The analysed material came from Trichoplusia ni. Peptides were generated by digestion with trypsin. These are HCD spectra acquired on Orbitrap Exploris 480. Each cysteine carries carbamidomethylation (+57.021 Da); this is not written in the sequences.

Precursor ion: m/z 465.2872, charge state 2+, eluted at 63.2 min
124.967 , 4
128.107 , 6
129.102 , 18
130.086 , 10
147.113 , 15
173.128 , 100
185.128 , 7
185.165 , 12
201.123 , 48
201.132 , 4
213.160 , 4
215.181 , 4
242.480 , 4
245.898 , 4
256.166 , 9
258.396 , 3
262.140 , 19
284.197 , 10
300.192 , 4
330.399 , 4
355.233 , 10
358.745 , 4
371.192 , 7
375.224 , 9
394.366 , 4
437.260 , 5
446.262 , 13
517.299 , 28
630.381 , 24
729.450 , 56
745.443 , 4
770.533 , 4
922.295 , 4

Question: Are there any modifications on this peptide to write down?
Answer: No modification to report.

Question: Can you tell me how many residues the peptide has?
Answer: Its length is 9 residues.

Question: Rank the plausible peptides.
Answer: TVVLAALDK
Assignment confidence: almost certain

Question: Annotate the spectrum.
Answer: y1-H2O+ at 129.102, y1-NH3+ at 130.086, y1+ at 147.113, a2+ at 173.128, int. LA at 185.128, int. VL-CO at 185.165, b2+ at 201.123, int. VL at 213.160, int. LAA at 256.166, y2+ at 262.140, int. VLA at 284.197, b3+ at 300.192, int. VLAA at 355.233, int. AALD at 371.192, y3+ at 375.224, y4+ at 446.262, y5+ at 517.299, y6+ at 630.381, y7+ at 729.450